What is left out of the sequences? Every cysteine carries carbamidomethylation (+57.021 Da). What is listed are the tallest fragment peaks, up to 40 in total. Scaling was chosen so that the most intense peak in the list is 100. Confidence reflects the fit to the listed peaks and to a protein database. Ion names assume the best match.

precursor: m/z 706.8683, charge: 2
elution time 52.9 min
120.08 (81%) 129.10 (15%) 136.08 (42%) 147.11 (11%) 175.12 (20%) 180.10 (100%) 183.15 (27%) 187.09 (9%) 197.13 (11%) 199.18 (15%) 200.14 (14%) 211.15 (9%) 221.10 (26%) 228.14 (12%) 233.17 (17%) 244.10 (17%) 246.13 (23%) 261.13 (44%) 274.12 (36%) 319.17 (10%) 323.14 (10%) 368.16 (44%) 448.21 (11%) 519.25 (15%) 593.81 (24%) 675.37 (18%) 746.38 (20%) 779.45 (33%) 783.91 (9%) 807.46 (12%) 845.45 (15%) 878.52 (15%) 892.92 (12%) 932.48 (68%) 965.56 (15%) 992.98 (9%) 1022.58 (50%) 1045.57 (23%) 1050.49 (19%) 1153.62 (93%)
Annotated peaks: 147.11 [y1], 319.17 [y3], 448.21 [y4], 519.25 [y5], 746.38 [y7], 845.45 [y8], 932.48 [y9], 1045.57 [y10], 221.10 [b2], 368.16 [b3], 129.10 [y1-H2O], 120.08 [imm. F], 136.08 [imm. Y]
Peptide candidates:
- YGFISVNLAEDGK (99%)
Mods: none | Theoretical neutral mass: 1411.6983 Da | Explained intensity: 36% | Cleavages seen: 9 of 12 | Neutral mass: 1411.722 Da | Order taken from the database: Y1-G2, N7-L8, D11-G12

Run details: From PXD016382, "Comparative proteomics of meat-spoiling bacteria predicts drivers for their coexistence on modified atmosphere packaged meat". Conditions of this sample: material: bacterial cells; medium: meat simulation medium; time: exponential growth phase. Proteins were subjected to digestion with trypsin. The instrument was Q Exactive HF-X, and the fragmentation method was HCD.